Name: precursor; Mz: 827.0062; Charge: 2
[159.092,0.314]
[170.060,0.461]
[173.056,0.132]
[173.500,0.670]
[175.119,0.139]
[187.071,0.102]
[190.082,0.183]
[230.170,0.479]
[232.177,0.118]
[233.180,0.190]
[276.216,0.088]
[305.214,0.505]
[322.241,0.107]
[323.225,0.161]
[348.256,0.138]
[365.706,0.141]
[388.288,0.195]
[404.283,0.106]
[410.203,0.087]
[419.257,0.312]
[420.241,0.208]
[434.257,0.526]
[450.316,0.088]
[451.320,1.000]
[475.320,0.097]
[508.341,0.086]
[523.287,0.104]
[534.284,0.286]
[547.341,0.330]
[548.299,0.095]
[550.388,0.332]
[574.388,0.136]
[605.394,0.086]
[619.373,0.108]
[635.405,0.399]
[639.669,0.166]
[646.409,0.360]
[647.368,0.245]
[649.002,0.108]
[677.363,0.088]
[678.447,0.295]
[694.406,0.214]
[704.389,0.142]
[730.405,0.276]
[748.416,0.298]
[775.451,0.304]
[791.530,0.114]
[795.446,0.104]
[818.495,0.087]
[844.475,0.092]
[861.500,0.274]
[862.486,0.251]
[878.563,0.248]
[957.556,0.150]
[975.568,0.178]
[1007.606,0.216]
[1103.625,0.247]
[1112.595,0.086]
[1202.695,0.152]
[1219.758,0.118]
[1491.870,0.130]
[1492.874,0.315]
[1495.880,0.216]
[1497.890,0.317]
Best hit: (+304.21)-ELVESLQVK(+304.21), 0.99
Chemical formula: C62[13C]14H131N13[15N]4O22; Theoretical neutral mass: 1652.0006 Da; Precursor error: -1.6 ppm; Share of listed intensity explained: 38%; Protein's organism: Rattus norvegicus; Measured neutral mass: 1651.998 Da
Ions assigned:
[159.092,0.314] (unassigned)
[170.060,0.461] (unassigned)
[173.056,0.132] (unassigned)
[173.500,0.670] (unassigned)
[175.119,0.139] (unassigned)
[187.071,0.102] (unassigned)
[190.082,0.183] (unassigned)
[230.170,0.479] (unassigned)
[232.177,0.118] (unassigned)
[233.180,0.190] (unassigned)
[276.216,0.088] (unassigned)
[305.214,0.505] (cleaved tag)
[322.241,0.107] (unassigned)
[323.225,0.161] (unassigned)
[348.256,0.138] (unassigned)
[365.706,0.141] (unassigned)
[388.288,0.195] (unassigned)
[404.283,0.106] (unassigned)
[410.203,0.087] (unassigned)
[419.257,0.312] (unassigned)
[420.241,0.208] (unassigned)
[434.257,0.526] (b1)
[450.316,0.088] (unassigned)
[451.320,1.000] (y1)
[475.320,0.097] (unassigned)
[508.341,0.086] (unassigned)
[523.287,0.104] (unassigned)
[534.284,0.286] (unassigned)
[547.341,0.330] (b2)
[548.299,0.095] (unassigned)
[550.388,0.332] (y2)
[574.388,0.136] (unassigned)
[605.394,0.086] (unassigned)
[619.373,0.108] (unassigned)
[635.405,0.399] (unassigned)
[639.669,0.166] (unassigned)
[646.409,0.360] (b3)
[647.368,0.245] (unassigned)
[649.002,0.108] (unassigned)
[677.363,0.088] (unassigned)
[678.447,0.295] (y3)
[694.406,0.214] (unassigned)
[704.389,0.142] (unassigned)
[730.405,0.276] (unassigned)
[748.416,0.298] (unassigned)
[775.451,0.304] (b4)
[791.530,0.114] (y4)
[795.446,0.104] (unassigned)
[818.495,0.087] (prec-NH3++)
[844.475,0.092] (b5-H2O)
[861.500,0.274] (unassigned)
[862.486,0.251] (b5)
[878.563,0.248] (y5)
[957.556,0.150] (b6-H2O)
[975.568,0.178] (b6)
[1007.606,0.216] (y6)
[1103.625,0.247] (b7)
[1112.595,0.086] (unassigned)
[1202.695,0.152] (b8)
[1219.758,0.118] (y8)
[1491.870,0.130] (unassigned)
[1492.874,0.315] (unassigned)
[1495.880,0.216] (unassigned)
[1497.890,0.317] (unassigned)

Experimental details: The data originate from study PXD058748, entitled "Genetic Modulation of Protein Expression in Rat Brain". This one is from Rattus norvegicus. Conditions of this sample: material: whole brain. The proteins were cleaved with trypsin. Precursors were fragmented using HCD; instrument: Orbitrap Fusion.